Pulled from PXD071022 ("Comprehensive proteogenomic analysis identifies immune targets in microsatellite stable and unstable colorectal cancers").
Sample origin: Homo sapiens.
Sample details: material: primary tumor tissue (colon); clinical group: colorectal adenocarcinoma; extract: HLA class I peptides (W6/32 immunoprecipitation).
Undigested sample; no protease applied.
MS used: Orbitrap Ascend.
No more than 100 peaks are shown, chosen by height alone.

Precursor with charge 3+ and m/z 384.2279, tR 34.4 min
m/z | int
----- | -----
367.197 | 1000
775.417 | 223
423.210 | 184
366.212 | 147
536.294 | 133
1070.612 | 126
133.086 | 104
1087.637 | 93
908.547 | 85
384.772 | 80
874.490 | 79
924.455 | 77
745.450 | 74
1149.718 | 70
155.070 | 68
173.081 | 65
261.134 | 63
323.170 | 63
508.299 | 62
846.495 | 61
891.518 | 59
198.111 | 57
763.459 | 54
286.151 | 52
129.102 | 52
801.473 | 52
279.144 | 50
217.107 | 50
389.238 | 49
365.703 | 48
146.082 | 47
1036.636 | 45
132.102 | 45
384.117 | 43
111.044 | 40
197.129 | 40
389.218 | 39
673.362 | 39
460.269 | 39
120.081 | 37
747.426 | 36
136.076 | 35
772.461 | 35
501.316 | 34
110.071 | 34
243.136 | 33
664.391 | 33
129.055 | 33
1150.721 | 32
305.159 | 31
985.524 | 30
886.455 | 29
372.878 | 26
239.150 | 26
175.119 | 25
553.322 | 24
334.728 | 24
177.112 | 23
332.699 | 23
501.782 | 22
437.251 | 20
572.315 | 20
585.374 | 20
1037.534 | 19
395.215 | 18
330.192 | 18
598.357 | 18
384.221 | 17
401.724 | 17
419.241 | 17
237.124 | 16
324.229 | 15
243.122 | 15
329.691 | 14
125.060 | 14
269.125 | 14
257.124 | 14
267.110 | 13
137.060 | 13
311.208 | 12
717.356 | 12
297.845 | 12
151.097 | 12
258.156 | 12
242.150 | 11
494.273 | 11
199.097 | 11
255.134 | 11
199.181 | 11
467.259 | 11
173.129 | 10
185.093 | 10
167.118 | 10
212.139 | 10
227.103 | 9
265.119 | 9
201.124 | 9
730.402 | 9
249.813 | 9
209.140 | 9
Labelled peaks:
423.210	b3
536.294	b4
874.490	b7-NH3
745.450	b6-H2O
508.299	a4
891.518	b7
763.459	b6
286.151	b2
132.102	y1
110.071	imm(H)
243.136	y2-NH3
664.391	b5
332.699	b5++
501.782	b8-NH3++
395.215	a3
598.357	y5-NH3
269.125	b2-NH3
258.156	a2
242.150	y2-H2O
Putative peptide: REHIKVQQL (confidence 99%)
Modifications: none
Formula: C50H87N17O14
Calculated mass: 1149.6618 Da
Intensity explained: 20%
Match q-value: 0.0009
Protein: Eukaryotic translation initiation factor 4 gamma 1 (EIF4G1, Q04637)
Residues: 1015-1023
Measured neutral mass: 1149.662 Da
Stretches of unproven order: R1-E2